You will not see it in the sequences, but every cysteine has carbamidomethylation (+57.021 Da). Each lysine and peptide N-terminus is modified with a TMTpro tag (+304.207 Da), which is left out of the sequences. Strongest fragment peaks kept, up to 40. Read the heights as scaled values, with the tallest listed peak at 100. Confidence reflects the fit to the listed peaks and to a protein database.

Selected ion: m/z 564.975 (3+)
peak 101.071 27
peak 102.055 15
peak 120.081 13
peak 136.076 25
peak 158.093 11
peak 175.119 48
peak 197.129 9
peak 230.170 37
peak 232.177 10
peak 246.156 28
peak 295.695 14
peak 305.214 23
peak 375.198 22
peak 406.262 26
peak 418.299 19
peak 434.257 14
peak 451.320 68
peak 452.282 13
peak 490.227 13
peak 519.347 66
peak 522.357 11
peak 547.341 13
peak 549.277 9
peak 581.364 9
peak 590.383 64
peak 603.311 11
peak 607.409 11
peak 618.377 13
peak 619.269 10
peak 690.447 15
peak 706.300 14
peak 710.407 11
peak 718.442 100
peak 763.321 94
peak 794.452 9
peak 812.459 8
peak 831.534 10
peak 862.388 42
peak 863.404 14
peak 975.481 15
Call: TLAQIVGSEDEAR
How sure: very strong, 99%
Monoisotopic mass: 1691.9015 Da; Cleavages seen: 12 of 12; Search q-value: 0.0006; Order not fixed by the main ion series: none
Assignments:
peak 101.071 27 <immonium Q>
peak 102.055 15 <immonium E>
peak 120.081 13 <?>
peak 136.076 25 <?>
peak 158.093 11 <y(1)-NH3>
peak 175.119 48 <y(1)>
peak 197.129 9 <?>
peak 230.170 37 <?>
peak 232.177 10 <?>
peak 246.156 28 <y(2)>
peak 295.695 14 <?>
peak 305.214 23 <intact tag>
peak 375.198 22 <y(3)>
peak 406.262 26 <b(1)>
peak 418.299 19 <?>
peak 434.257 14 <?>
peak 451.320 68 <?>
peak 452.282 13 <?>
peak 490.227 13 <y(4)>
peak 519.347 66 <b(2)>
peak 522.357 11 <?>
peak 547.341 13 <?>
peak 549.277 9 <?>
peak 581.364 9 <?>
peak 590.383 64 <b(3)>
peak 603.311 11 <?>
peak 607.409 11 <?>
peak 618.377 13 <?>
peak 619.269 10 <y(5)>
peak 690.447 15 <a(4)>
peak 706.300 14 <y(6)>
peak 710.407 11 <?>
peak 718.442 100 <b(4)>
peak 763.321 94 <y(7)>
peak 794.452 9 <?>
peak 812.459 8 <?>
peak 831.534 10 <b(5)>
peak 862.388 42 <y(8)>
peak 863.404 14 <?>
peak 975.481 15 <y(9)>

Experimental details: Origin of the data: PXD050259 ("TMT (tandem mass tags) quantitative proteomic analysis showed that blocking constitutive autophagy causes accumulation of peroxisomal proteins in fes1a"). The sample comes from Arabidopsis thaliana. Experimental condition: material: seedlings; medium: MS solid medium. Digested with trypsin. Spectra were recorded on Q Exactive HF using HCD fragmentation.